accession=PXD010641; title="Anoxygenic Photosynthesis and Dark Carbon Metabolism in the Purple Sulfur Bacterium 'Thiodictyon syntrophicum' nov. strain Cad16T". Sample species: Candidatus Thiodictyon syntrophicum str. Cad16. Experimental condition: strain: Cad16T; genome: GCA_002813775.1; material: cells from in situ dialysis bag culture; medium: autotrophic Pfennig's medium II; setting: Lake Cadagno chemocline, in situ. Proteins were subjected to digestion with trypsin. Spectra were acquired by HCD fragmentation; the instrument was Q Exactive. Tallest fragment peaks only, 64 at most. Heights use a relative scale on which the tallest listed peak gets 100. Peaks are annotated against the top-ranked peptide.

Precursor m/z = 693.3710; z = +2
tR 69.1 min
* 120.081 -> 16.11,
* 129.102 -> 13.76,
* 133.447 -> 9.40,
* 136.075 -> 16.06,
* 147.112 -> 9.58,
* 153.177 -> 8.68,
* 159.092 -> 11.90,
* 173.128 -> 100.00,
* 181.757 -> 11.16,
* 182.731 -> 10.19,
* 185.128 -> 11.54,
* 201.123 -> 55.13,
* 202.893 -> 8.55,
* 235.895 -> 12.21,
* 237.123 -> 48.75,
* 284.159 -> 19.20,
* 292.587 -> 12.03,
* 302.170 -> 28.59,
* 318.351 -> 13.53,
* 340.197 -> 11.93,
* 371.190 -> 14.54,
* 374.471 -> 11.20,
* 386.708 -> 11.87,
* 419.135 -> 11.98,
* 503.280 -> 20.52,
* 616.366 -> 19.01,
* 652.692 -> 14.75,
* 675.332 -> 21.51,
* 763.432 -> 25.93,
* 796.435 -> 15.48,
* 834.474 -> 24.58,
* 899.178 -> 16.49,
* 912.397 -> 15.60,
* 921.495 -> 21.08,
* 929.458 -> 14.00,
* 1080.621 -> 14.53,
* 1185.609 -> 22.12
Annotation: 120.081 -> imm(F), 129.102 -> y1-H2O, 136.075 -> imm(Y), 147.112 -> y1, 173.128 -> a2, 201.123 -> b2, 284.159 -> b3-H2O, 302.170 -> b3, 371.190 -> IEQ internal, 503.280 -> y4, 616.366 -> y5, 763.432 -> y6, 834.474 -> y7, 921.495 -> y8, 1185.609 -> y10
Shortlist:
1) SLTYSAFIEQVK | very high, 99%
Mods: none
Molecular formula: C64H100N14O20
Theoretical neutral mass: 1384.7238 Da
Bonds covered: 8 of 11
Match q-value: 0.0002
Source protein: ATP-dependent zinc metalloprotease FtsH (hflB, A0A2K8UEY8)
Observed mass: 1384.727 Da
Stretches of unproven order: S1-L2, E9-V11